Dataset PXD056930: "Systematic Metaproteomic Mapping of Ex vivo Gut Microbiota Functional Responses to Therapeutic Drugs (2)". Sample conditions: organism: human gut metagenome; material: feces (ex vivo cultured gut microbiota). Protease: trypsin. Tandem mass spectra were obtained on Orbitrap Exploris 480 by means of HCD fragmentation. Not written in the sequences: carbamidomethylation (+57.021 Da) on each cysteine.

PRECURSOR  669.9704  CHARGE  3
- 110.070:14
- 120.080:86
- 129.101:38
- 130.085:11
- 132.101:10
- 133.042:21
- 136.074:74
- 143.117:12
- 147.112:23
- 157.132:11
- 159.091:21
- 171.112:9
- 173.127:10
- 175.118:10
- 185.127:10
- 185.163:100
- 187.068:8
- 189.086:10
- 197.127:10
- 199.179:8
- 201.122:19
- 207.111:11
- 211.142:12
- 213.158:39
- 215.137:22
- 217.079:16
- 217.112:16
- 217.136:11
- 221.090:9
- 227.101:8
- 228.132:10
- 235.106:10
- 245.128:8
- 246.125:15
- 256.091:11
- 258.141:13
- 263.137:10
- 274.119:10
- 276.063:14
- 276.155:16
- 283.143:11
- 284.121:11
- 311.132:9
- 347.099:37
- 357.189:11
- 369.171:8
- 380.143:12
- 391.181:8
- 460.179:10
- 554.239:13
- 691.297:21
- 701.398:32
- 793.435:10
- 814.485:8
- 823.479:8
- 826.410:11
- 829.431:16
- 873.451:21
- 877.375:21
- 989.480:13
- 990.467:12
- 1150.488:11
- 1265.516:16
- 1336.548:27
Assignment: VIADCIADCIWHYDEK (confidence 99%)
Modified residues: only the fixed ones
Elemental formula: C88H130N22O28S2
Theoretical neutral mass: 2006.8866 Da
Mass error: +1.4 ppm
Explained intensity: 48%
Backbone bonds with an ion: 11 of 15
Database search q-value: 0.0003
Observed mass: 2006.889 Da
Stretches of unproven order: V1-I2, A3-I6
Explained peaks: 110.070 imm H | 129.101 y1-H2O | 130.085 y1-NH3 | 133.042 imm C(cam) | 136.074 imm Y | 147.112 y1 | 159.091 imm W | 185.163 a2 | 213.158 b2 | 258.141 y2-H2O | 276.155 y2 | 347.099 int ADC | 391.181 y3 | 460.179 int IADC | 554.239 y4 | 691.297 y5 | 877.375 y6 | 990.467 y7 | 1150.488 y8 | 1265.516 y9 | 1336.548 y10